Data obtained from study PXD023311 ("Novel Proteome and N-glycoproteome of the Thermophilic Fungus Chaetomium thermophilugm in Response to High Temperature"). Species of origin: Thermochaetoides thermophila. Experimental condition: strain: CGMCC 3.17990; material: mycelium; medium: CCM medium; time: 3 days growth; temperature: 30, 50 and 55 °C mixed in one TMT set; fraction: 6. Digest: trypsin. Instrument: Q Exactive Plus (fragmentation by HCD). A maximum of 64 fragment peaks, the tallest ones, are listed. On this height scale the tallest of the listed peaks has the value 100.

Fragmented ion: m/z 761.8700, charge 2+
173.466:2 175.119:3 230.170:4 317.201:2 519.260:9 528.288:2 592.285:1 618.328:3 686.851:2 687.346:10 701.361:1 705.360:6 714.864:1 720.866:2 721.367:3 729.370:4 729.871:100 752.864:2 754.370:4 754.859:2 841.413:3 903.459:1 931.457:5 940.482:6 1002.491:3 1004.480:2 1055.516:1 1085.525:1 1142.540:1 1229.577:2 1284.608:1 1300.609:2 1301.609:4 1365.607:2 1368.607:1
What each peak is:
- y1+ +R, 175.119
- y5+, 592.285
- y9+, 1004.480
- b1+ +[TMT6plex]-S, 317.201
- b3+ +SD, 519.260
- b4+ +V, 618.328
- b5+ +S, 705.360
- b7+ +PE, 931.457
- b8+ +A, 1002.491
- y5-CH4SO+, 528.288
- y8-CH4SO+, 841.413
- y9-CH4SO+, 940.482
- y10-CH4SO+, 1055.516
- y11-CH4SO+, 1142.540
- b5-H2O+, 687.346
- b9-CH4SO+, 1085.525
- a7+, 903.459
- prec-CH4SO++, 729.871
- prec-H2O++, 752.864
- whole tag, 230.170
Ranked matches: {"[TMT6plex]-SSDVSPEAM[Oxidation]QAR": "firm"}
Modified residues: a TMT 6/10/11-plex tag on the N-terminus and oxidation on M9
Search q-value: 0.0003
Protein match: G protein beta subunit-like protein (CTHT_0026600, G0S6L1)
Location: 6-17
Species: Chaetomium thermophilum
Precursor neutral mass: 1521.725 Da
Order not shown by the fragments: S2-D3, P6-E7, M9-A11